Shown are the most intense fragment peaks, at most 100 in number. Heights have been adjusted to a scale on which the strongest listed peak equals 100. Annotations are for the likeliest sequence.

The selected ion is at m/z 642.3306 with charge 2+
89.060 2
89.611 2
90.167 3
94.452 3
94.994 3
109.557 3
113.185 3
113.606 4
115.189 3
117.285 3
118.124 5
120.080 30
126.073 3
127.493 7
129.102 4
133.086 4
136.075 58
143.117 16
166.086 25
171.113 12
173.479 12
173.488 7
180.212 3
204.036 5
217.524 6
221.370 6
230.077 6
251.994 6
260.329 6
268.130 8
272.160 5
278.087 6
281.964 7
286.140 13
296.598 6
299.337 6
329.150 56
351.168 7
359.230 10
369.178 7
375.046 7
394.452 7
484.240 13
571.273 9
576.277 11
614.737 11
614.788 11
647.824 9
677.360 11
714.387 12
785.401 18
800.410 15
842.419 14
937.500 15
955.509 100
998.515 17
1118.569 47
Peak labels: y1 (166.086), y2 (329.150), y7 (800.410), y9 (998.515), b2 (171.113), b3 (286.140), b5 (484.240), b6 (571.273), b8 (785.401), b9 (842.419), b10 (955.509), b11 (1118.569), b3-18 (268.130), b10-18 (937.500), a2 (143.117), internal-TLG (272.160), imm. F (120.080), imm. Y (136.075)
Top hit: GLDPTSTLGIYF
How sure: high
Runners-up: -
Formula: C60H90N12O19; Theoretical neutral mass: 1282.6445 Da; Precursor error: +1.7 ppm; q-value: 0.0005; Protein match: Protein transport protein Sec23B (SEC23B, Q15437); Protein positions: 452-463; Protein's organism: Homo sapiens; Observed mass: 1282.647 Da; Residues whose order the peaks leave open: G1-L2, P4-T5, T7-L8

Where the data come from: The biological material was derived from Homo sapiens. Keep in mind that nobody digested this sample with a protease before measuring it. Instrument = Orbitrap Fusion.